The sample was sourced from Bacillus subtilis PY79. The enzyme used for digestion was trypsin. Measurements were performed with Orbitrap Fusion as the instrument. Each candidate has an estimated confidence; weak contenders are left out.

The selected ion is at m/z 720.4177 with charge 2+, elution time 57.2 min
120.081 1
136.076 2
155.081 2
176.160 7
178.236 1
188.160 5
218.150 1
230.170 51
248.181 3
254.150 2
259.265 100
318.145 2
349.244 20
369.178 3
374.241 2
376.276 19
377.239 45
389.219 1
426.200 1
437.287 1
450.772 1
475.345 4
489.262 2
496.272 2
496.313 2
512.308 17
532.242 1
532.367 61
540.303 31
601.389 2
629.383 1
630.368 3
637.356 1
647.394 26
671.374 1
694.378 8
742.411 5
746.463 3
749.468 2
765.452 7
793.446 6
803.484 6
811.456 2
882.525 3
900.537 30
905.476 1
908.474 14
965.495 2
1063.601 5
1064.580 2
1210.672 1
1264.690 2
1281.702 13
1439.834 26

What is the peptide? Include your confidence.
[TMT6plex]-FYPGVDGVK[TMT6plex] [99%]

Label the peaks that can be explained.
532.367 → y3
230.170 → cleaved tag
377.239 → b1
540.303 → b2
900.537 → y7
647.394 → y4
1439.834 → p
349.244 → a1
376.276 → y1
512.308 → a2
908.474 → b6
694.378 → b4
765.452 → a5
803.484 → y6
793.446 → b5
1063.601 → y8
475.345 → y2
746.463 → y5
882.525 → y7-H2O
369.178 → int PGVD
630.368 → y4-NH3
254.150 → int PGV
155.081 → int PG
136.076 → immonium Y
965.495 → b7
318.145 → int YPG
629.383 → y4-H2O
637.356 → b3
426.200 → int PGVDG
450.772 → y7^2+
120.081 → immonium F

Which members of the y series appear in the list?
y1, y2, y3, y4, y5, y6, y7 and y8.

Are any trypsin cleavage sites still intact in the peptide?
There are none.

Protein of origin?
D-alanyl-D-alanine carboxypeptidase DacF (dacF, P38422), residues 222 to 230.